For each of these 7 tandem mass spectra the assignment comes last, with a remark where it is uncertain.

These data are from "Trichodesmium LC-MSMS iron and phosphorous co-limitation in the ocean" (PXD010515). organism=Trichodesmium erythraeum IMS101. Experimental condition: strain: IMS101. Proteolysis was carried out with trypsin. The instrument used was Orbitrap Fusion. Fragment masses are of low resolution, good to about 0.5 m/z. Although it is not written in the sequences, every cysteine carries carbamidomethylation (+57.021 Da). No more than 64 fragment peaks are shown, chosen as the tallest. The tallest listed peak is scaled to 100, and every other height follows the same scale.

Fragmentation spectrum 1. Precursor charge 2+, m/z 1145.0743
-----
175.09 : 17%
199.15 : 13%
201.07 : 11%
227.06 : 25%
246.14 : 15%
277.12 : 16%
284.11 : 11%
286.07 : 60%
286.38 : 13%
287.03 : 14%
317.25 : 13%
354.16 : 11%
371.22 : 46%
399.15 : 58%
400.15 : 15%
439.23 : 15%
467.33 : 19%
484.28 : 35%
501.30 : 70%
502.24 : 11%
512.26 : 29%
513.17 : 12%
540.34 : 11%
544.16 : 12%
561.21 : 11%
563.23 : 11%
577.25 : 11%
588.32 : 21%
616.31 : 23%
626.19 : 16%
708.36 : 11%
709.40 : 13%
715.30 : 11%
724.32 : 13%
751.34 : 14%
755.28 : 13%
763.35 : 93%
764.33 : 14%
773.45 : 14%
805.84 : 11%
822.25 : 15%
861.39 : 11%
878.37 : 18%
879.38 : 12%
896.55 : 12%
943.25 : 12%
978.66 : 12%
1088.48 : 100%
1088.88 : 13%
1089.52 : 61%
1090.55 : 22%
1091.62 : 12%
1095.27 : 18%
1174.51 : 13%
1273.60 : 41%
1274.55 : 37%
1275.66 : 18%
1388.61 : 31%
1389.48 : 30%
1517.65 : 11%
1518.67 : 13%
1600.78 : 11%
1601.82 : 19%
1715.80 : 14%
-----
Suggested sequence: LGDILLM[Oxidation]EN[Deamidated]GQPLDFDLAAAR
Conf.: 85%
Other contenders: none of these (15%)
Mass error: -0.8 ppm
Labelled peaks:
-----
175.09 : 17% y1
199.15 : 13% ?
201.07 : 11% ?
227.06 : 25% ?
246.14 : 15% y2
277.12 : 16% ?
284.11 : 11% ?
286.07 : 60% b3
286.38 : 13% ?
287.03 : 14% ?
317.25 : 13% y3
354.16 : 11% ?
371.22 : 46% a4
399.15 : 58% b4
400.15 : 15% b4+i
439.23 : 15% ?
467.33 : 19% ?
484.28 : 35% a5 or y5-NH3
501.30 : 70% y5
502.24 : 11% y5+i
512.26 : 29% b5
513.17 : 12% b5+i
540.34 : 11% ?
544.16 : 12% ?
561.21 : 11% ?
563.23 : 11% ?
577.25 : 11% ?
588.32 : 21% ?
616.31 : 23% y6
626.19 : 16% ?
708.36 : 11% ?
709.40 : 13% ?
715.30 : 11% ?
724.32 : 13% ?
751.34 : 14% ?
755.28 : 13% ?
763.35 : 93% y7
764.33 : 14% y7+i
773.45 : 14% ?
805.84 : 11% ?
822.25 : 15% ?
861.39 : 11% y8-NH3
878.37 : 18% y8
879.38 : 12% y8+i
896.55 : 12% ?
943.25 : 12% ?
978.66 : 12% ?
1088.48 : 100% y10
1088.88 : 13% ?
1089.52 : 61% ?
1090.55 : 22% ?
1091.62 : 12% ?
1095.27 : 18% ?
1174.51 : 13% ?
1273.60 : 41% y12
1274.55 : 37% y12+i
1275.66 : 18% ?
1388.61 : 31% y13
1389.48 : 30% y13+i
1517.65 : 11% y14
1518.67 : 13% y14+i
1600.78 : 11% ?
1601.82 : 19% ?
1715.80 : 14% ?
-----

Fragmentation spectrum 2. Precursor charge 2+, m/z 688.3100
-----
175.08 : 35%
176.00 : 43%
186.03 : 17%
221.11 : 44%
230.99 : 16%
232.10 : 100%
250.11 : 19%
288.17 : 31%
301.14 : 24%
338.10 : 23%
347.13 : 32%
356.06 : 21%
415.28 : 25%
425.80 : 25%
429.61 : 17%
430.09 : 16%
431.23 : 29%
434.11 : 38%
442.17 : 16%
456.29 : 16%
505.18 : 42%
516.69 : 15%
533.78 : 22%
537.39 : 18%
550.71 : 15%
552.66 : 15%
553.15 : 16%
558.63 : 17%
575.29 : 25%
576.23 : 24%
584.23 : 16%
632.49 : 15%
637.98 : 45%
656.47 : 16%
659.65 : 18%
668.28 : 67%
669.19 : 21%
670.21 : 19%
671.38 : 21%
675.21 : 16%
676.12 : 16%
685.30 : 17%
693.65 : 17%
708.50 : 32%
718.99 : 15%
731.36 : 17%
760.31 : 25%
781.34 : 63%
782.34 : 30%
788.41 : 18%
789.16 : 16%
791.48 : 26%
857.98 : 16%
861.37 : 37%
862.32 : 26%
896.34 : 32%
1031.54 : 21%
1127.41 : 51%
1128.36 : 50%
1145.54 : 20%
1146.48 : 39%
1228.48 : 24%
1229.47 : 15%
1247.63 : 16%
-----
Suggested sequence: FTGSSDLYASN[Deamidated]GR
Conf.: 99%
Other contenders: -
Mass error: +0.2 ppm | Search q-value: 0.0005
Labelled peaks:
-----
175.08 : 35% y1
176.00 : 43% ?
186.03 : 17% ?
221.11 : 44% a2
230.99 : 16% b2-H2O
232.10 : 100% y2
250.11 : 19% ?
288.17 : 31% b3-H2O
301.14 : 24% ?
338.10 : 23% ?
347.13 : 32% y3
356.06 : 21% ?
415.28 : 25% ?
425.80 : 25% ?
429.61 : 17% ?
430.09 : 16% ?
431.23 : 29% ?
434.11 : 38% y4
442.17 : 16% ?
456.29 : 16% ?
505.18 : 42% y5
516.69 : 15% ?
533.78 : 22% ?
537.39 : 18% ?
550.71 : 15% ?
552.66 : 15% ?
553.15 : 16% ?
558.63 : 17% ?
575.29 : 25% ?
576.23 : 24% ?
584.23 : 16% ?
632.49 : 15% ?
637.98 : 45% ?
656.47 : 16% ?
659.65 : 18% ?
668.28 : 67% y6
669.19 : 21% y6+i
670.21 : 19% ?
671.38 : 21% ?
675.21 : 16% ?
676.12 : 16% ?
685.30 : 17% ?
693.65 : 17% ?
708.50 : 32% ?
718.99 : 15% ?
731.36 : 17% ?
760.31 : 25% ?
781.34 : 63% y7
782.34 : 30% y7+i
788.41 : 18% ?
789.16 : 16% ?
791.48 : 26% ?
857.98 : 16% ?
861.37 : 37% ?
862.32 : 26% ?
896.34 : 32% y8
1031.54 : 21% ?
1127.41 : 51% y11
1128.36 : 50% ?
1145.54 : 20% ?
1146.48 : 39% ?
1228.48 : 24% y12
1229.47 : 15% y12+i
1247.63 : 16% ?
-----

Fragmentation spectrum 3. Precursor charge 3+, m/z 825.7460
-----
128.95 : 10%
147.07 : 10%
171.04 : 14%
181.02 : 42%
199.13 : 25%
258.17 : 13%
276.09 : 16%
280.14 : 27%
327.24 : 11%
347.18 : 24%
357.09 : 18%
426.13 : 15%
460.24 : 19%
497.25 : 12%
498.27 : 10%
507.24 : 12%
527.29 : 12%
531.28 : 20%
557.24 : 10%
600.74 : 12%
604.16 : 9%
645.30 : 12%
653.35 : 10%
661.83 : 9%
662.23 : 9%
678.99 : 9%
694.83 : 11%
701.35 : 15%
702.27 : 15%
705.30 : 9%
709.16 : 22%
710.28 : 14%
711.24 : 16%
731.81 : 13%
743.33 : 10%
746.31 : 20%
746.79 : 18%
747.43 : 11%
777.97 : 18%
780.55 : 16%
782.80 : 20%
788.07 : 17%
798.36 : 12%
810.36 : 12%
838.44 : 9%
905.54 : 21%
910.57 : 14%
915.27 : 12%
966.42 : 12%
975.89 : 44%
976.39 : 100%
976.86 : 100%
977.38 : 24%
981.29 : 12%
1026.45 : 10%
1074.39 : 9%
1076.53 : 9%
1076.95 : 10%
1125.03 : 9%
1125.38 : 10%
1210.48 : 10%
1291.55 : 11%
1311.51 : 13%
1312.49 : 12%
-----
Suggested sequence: AGVPTVPGSDGLLTDENEAVAIAEK plus a sodium ion in place of a proton (+21.982 Da), site not determined
Conf.: 90%
Other contenders: -
Labelled peaks:
-----
128.95 : 10% b2
147.07 : 10% y1
171.04 : 14% ?
181.02 : 42% ?
199.13 : 25% ?
258.17 : 13% ?
276.09 : 16% y2
280.14 : 27% ?
327.24 : 11% ?
347.18 : 24% y3
357.09 : 18% ?
426.13 : 15% b5
460.24 : 19% y4
497.25 : 12% a6
498.27 : 10% ?
507.24 : 12% b6-H2O
527.29 : 12% ?
531.28 : 20% y5
557.24 : 10% ?
600.74 : 12% ?
604.16 : 9% ?
645.30 : 12% ?
653.35 : 10% ?
661.83 : 9% ?
662.23 : 9% ?
678.99 : 9% ?
694.83 : 11% ?
701.35 : 15% y7
702.27 : 15% ?
705.30 : 9% ?
709.16 : 22% ?
710.28 : 14% ?
711.24 : 16% ?
731.81 : 13% ?
743.33 : 10% ?
746.31 : 20% b16-H2O^2
746.79 : 18% ?
747.43 : 11% ?
777.97 : 18% ?
780.55 : 16% ?
782.80 : 20% ?
788.07 : 17% ?
798.36 : 12% y15^2
810.36 : 12% ?
838.44 : 9% ?
905.54 : 21% ?
910.57 : 14% ?
915.27 : 12% ?
966.42 : 12% y9
975.89 : 44% ?
976.39 : 100% y19^2
976.86 : 100% ?
977.38 : 24% ?
981.29 : 12% ?
1026.45 : 10% ?
1074.39 : 9% ?
1076.53 : 9% ?
1076.95 : 10% ?
1125.03 : 9% y22^2
1125.38 : 10% ?
1210.48 : 10% y11
1291.55 : 11% ?
1311.51 : 13% y12
1312.49 : 12% y12+i
-----

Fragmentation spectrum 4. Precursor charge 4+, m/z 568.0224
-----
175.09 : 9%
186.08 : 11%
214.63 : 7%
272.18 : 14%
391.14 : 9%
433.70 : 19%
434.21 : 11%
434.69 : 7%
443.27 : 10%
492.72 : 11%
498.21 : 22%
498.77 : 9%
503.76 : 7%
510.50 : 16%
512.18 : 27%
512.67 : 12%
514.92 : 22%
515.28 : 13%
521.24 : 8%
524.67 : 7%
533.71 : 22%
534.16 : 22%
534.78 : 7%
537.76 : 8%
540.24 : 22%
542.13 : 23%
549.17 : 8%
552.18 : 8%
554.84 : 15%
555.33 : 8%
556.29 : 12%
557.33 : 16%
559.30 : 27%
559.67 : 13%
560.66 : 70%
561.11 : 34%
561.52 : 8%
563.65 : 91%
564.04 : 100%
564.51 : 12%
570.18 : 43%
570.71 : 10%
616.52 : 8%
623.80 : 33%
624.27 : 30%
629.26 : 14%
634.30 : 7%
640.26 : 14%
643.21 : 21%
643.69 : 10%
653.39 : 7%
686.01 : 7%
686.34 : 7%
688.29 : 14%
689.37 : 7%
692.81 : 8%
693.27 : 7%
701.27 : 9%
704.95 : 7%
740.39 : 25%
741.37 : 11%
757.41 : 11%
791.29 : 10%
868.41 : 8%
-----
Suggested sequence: unassigned

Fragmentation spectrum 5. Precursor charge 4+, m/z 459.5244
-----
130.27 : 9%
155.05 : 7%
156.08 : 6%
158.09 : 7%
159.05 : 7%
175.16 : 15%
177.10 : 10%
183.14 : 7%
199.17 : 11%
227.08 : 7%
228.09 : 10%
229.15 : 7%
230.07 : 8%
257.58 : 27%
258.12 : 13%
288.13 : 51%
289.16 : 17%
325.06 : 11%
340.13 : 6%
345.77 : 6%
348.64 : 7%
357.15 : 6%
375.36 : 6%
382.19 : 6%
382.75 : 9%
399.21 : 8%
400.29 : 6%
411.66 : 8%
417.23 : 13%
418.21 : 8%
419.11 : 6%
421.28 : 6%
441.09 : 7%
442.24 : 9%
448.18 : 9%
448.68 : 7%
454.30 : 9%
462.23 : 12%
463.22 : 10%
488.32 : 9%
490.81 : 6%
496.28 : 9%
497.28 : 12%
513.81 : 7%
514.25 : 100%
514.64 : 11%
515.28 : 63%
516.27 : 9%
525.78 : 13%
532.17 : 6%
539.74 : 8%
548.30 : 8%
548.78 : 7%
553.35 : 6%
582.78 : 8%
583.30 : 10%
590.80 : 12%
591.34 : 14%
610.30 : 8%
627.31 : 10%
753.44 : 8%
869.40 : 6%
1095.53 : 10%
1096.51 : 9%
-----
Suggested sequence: KGATKPINLDGIIPELR
Conf.: 99%
Other contenders: -
Mass error: +0.5 ppm | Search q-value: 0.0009
Labelled peaks:
-----
130.27 : 9% ?
155.05 : 7% ?
156.08 : 6% ?
158.09 : 7% ?
159.05 : 7% ?
175.16 : 15% y1
177.10 : 10% ?
183.14 : 7% ?
199.17 : 11% ?
227.08 : 7% ?
228.09 : 10% ?
229.15 : 7% ?
230.07 : 8% ?
257.58 : 27% y4^2
258.12 : 13% ?
288.13 : 51% y2
289.16 : 17% ?
325.06 : 11% ?
340.13 : 6% b4-H2O
345.77 : 6% ?
348.64 : 7% b7^2
357.15 : 6% ?
375.36 : 6% ?
382.19 : 6% ?
382.75 : 9% ?
399.21 : 8% y3-H2O or y7^2
400.29 : 6% ?
411.66 : 8% ?
417.23 : 13% y3
418.21 : 8% ?
419.11 : 6% ?
421.28 : 6% ?
441.09 : 7% ?
442.24 : 9% ?
448.18 : 9% ?
448.68 : 7% ?
454.30 : 9% ?
462.23 : 12% b9^2
463.22 : 10% ?
488.32 : 9% ?
490.81 : 6% ?
496.28 : 9% y4-H2O
497.28 : 12% y4-NH3
513.81 : 7% ?
514.25 : 100% y4
514.64 : 11% ?
515.28 : 63% ?
516.27 : 9% ?
525.78 : 13% ?
532.17 : 6% ?
539.74 : 8% b11-NH3^2 or b11-H2O^2
548.30 : 8% b11^2
548.78 : 7% ?
553.35 : 6% ?
582.78 : 8% ?
583.30 : 10% b6
590.80 : 12% ?
591.34 : 14% ?
610.30 : 8% y5-NH3
627.31 : 10% y5
753.44 : 8% ?
869.40 : 6% ?
1095.53 : 10% b11
1096.51 : 9% ?
-----

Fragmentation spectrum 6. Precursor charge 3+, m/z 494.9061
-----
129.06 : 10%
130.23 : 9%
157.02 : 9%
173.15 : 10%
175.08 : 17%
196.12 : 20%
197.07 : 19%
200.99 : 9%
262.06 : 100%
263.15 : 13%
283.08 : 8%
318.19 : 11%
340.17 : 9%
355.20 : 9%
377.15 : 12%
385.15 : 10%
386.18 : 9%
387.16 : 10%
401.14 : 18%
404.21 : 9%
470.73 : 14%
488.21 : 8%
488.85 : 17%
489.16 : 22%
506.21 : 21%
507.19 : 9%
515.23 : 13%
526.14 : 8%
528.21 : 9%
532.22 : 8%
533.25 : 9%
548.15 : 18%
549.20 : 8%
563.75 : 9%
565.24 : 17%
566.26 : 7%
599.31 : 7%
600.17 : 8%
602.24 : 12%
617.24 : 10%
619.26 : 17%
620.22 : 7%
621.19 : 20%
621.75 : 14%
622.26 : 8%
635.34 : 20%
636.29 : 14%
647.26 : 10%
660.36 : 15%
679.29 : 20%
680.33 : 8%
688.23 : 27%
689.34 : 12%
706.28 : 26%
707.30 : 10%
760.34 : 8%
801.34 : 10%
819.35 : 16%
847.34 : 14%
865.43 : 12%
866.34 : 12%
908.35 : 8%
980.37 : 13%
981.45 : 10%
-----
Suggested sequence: QLDADVISIEDSR, carrying a sodium ion in place of a proton (+21.982 Da) at an undetermined site
Conf.: 90%
Other contenders: -
Labelled peaks:
-----
129.06 : 10% ?
130.23 : 9% ?
157.02 : 9% ?
173.15 : 10% ?
175.08 : 17% y1
196.12 : 20% ?
197.07 : 19% ?
200.99 : 9% ?
262.06 : 100% y2
263.15 : 13% ?
283.08 : 8% ?
318.19 : 11% ?
340.17 : 9% ?
355.20 : 9% ?
377.15 : 12% y3
385.15 : 10% ?
386.18 : 9% ?
387.16 : 10% ?
401.14 : 18% ?
404.21 : 9% ?
470.73 : 14% ?
488.21 : 8% y4-H2O
488.85 : 17% ?
489.16 : 22% ?
506.21 : 21% y4
507.19 : 9% y4+i
515.23 : 13% ?
526.14 : 8% ?
528.21 : 9% y9^2
532.22 : 8% ?
533.25 : 9% ?
548.15 : 18% b5-NH3
549.20 : 8% b5-NH3+i
563.75 : 9% y10^2
565.24 : 17% b5
566.26 : 7% b5+i
599.31 : 7% ?
600.17 : 8% ?
602.24 : 12% y5-NH3 or b11-H2O^2
617.24 : 10% ?
619.26 : 17% y5
620.22 : 7% y5+i
621.19 : 20% y11^2
621.75 : 14% ?
622.26 : 8% ?
635.34 : 20% ?
636.29 : 14% ?
647.26 : 10% ?
660.36 : 15% ?
679.29 : 20% ?
680.33 : 8% ?
688.23 : 27% ?
689.34 : 12% ?
706.28 : 26% y6
707.30 : 10% y6+i
760.34 : 8% b7-NH3
801.34 : 10% ?
819.35 : 16% y7
847.34 : 14% ?
865.43 : 12% ?
866.34 : 12% ?
908.35 : 8% ?
980.37 : 13% ?
981.45 : 10% ?
-----

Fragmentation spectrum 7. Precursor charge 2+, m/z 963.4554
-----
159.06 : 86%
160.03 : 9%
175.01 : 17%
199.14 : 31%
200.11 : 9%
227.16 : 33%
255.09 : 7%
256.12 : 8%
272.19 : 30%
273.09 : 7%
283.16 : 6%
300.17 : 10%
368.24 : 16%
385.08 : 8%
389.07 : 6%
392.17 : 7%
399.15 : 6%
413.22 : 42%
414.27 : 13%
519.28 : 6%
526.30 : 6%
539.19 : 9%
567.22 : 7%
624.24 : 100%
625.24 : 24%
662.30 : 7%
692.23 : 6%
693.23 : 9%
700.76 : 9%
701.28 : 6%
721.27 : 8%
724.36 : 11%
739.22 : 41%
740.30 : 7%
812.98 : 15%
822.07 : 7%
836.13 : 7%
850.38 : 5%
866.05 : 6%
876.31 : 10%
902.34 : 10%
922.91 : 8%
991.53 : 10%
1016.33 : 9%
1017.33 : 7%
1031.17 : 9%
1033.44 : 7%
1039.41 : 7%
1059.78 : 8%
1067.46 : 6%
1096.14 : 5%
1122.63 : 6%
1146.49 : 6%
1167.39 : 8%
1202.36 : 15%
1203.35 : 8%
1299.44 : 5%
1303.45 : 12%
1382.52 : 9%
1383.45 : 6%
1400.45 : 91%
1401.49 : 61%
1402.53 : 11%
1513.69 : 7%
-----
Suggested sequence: LIWIPTGENYN[Deamidated]GYNDR
Conf.: 95%
Other contenders: -
Mass error: +0.4 ppm | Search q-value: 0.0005
Labelled peaks:
-----
159.06 : 86% immonium W
160.03 : 9% ?
175.01 : 17% y1
199.14 : 31% a2
200.11 : 9% ?
227.16 : 33% b2
255.09 : 7% ?
256.12 : 8% ?
272.19 : 30% ?
273.09 : 7% ?
283.16 : 6% ?
300.17 : 10% ?
368.24 : 16% ?
385.08 : 8% a3
389.07 : 6% ?
392.17 : 7% ?
399.15 : 6% ?
413.22 : 42% b3
414.27 : 13% b3+i
519.28 : 6% ?
526.30 : 6% b4
539.19 : 9% ?
567.22 : 7% y4
624.24 : 100% y5
625.24 : 24% y5+i
662.30 : 7% ?
692.23 : 6% ?
693.23 : 9% ?
700.76 : 9% y12^2
701.28 : 6% ?
721.27 : 8% y6-H2O
724.36 : 11% b6
739.22 : 41% y6
740.30 : 7% y6+i
812.98 : 15% ?
822.07 : 7% ?
836.13 : 7% ?
850.38 : 5% y14^2
866.05 : 6% ?
876.31 : 10% ?
902.34 : 10% y7
922.91 : 8% ?
991.53 : 10% ?
1016.33 : 9% y8
1017.33 : 7% y8+i
1031.17 : 9% ?
1033.44 : 7% ?
1039.41 : 7% ?
1059.78 : 8% ?
1067.46 : 6% ?
1096.14 : 5% ?
1122.63 : 6% ?
1146.49 : 6% ?
1167.39 : 8% ?
1202.36 : 15% y10
1203.35 : 8% y10+i
1299.44 : 5% ?
1303.45 : 12% y11
1382.52 : 9% y12-H2O
1383.45 : 6% ?
1400.45 : 91% y12
1401.49 : 61% y12+i
1402.53 : 11% ?
1513.69 : 7% y13
-----